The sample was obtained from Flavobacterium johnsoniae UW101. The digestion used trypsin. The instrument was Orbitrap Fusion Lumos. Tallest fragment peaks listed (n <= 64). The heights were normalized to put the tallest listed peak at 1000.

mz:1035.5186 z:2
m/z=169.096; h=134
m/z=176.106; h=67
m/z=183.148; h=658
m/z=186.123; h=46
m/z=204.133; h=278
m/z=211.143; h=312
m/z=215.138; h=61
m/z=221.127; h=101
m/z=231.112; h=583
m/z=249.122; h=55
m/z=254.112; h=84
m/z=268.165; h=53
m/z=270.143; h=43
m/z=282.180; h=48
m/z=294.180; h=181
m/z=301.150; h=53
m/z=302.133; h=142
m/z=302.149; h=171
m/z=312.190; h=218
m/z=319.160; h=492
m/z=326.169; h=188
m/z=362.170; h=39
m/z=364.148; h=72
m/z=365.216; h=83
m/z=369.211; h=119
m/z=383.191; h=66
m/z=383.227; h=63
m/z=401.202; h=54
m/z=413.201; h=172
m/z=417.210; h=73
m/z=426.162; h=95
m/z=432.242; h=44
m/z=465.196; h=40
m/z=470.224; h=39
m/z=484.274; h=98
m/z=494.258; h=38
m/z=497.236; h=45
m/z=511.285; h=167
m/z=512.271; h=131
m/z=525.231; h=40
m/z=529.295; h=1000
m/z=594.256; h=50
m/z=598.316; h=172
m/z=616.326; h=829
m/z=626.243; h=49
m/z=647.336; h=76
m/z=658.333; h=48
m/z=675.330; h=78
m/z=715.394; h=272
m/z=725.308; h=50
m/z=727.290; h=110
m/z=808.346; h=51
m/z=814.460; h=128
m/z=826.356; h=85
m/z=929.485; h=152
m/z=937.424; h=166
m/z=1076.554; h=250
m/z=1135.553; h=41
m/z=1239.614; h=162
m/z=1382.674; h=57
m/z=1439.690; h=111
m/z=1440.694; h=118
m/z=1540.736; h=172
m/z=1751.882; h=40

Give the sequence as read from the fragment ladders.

With m/z 1035.5186 and charge 2+, the precursor has a neutral mass of 2069.023 Da.

With water plus a proton (19.018) as the starting point, the y ladder from the C-terminus reads:
y2 204.133: +185.115 = a gap that may be G + K (this step gives no order)
y3 319.160: +115.027 = D
y4 432.242: +113.082 = L/I
y5 529.295: +97.053 = P
y6 616.326: +87.031 = S
y7 715.394: +99.068 = V
y8 814.460: +99.066 = V
y9 929.485: +115.025 = D
y10 1076.554: +147.069 = F
y11 1239.614: +163.060 = Y
y12 1382.674: +143.060 = E(+14.02)
y13 1439.690: +57.016 = G
y14 1540.736: +101.046 = T
How far from the last y ion to MH+? 529.29 = an open gap

The b series is read from the N-terminus and starts from a proton (1.007):
b2 249.122: +248.115 = a gap that may be F + T (this step gives no order)
b4 417.210: +168.088 = a gap that may be A + P (this step gives no order)
b 1751.882: +1334.672 = an open gap
The whole peptide (MH+ - H2O) lies 300.14 above the last b ion, matching a gap that may be H + Y, or N + W (this step gives no order)

From b 417.210, y 1540.736 and the neutral mass: 113.09 = L/I

Together the steps give [248.115][168.088]LTGE[Methyl]YFDVVSPLD[185.115], with each open stretch written as its mass. L stands for leucine or isoleucine, which have the same mass.

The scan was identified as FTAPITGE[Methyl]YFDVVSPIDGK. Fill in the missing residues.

Gap 248.115 -> FT (248.116)
Gap 168.088 -> AP (168.090)
Gap 185.115 -> GK (185.116)
Its calculated mass is 2069.036 Da, and the precursor gives 2069.023.

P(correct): 90%
Marked peaks:
  169.10 internal-AP
  183.15 internal-PI-28
  186.12 y2-18
  204.13 y2
  211.14 internal-PI
  215.14 internal-IT
  221.13 a2
  231.11 b2-18
  249.12 b2
  270.14 internal-TAP
  282.18 internal-API
  294.18 internal-PIT-18
  301.15 y3-18
  302.13 y3-17
  302.15 b3-18
  312.19 internal-PIT
  319.16 y3
  326.17 internal-PID
  362.17 internal-FDV
  364.15 internal-GE[Methyl]Y
  369.21 internal-PITG
  383.19 internal-PIDG
  383.23 internal-TAPI
  401.20 internal-DVVS
  413.20 internal-SPID
  417.21 b4
  426.16 internal-YFD
  432.24 y4
  465.20 internal-TGE[Methyl]Y
  511.29 y5-18
  512.27 y5-17
  525.23 internal-YFDV
  529.30 y5
  598.32 y6-18
  616.33 y6
  675.33 internal-PITGE[Methyl]Y
  715.39 y7
  814.46 y8
  929.49 y9
  1076.55 y10
  1239.61 y11
  1382.67 y12
  1439.69 y13
  1440.69 y13 isotope
  1540.74 y14
  1751.88 b16